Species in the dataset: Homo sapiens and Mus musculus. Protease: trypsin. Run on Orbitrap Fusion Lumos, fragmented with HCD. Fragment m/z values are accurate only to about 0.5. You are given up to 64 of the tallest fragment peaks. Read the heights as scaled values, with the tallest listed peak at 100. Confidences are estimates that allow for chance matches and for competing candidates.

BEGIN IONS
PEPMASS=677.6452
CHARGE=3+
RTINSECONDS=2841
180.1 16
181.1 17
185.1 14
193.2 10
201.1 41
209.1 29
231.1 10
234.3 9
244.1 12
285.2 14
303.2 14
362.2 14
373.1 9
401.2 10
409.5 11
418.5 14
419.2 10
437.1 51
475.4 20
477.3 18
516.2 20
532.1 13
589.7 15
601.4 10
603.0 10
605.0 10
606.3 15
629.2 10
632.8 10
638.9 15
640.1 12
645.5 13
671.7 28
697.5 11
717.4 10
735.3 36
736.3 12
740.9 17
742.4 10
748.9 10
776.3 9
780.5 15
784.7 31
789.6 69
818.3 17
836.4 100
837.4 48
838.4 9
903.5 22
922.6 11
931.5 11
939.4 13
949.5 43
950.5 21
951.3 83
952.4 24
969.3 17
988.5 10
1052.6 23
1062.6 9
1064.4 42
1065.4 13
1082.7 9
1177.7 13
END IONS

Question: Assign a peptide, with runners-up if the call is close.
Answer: QPC(+125.05)PSESDIITEEDKSK
ID confidence: very high
Other possibilities: nothing close

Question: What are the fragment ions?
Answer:
836.4,y7
789.6,y14(2+)
437.1,b3-NH3
837.4,y7+i
949.5,y8
1064.4,b9-H2O
735.3,y6
209.1,b2-NH3
671.7,parent-H2O(3+)
903.5,y15(2+)
950.5,y8+i
475.4,y8(2+)
477.3,y4
969.3,b8
740.9,y13(2+)
606.3,y5
362.2,y3
532.1,y9(2+)
1177.7,y10
1065.4,b9-H2O+i
736.3,y6+i
931.5,y8-H2O
697.5,y12(2+)
632.8,y11(2+)
717.4,y6-H2O
234.3,y2
1062.6,y9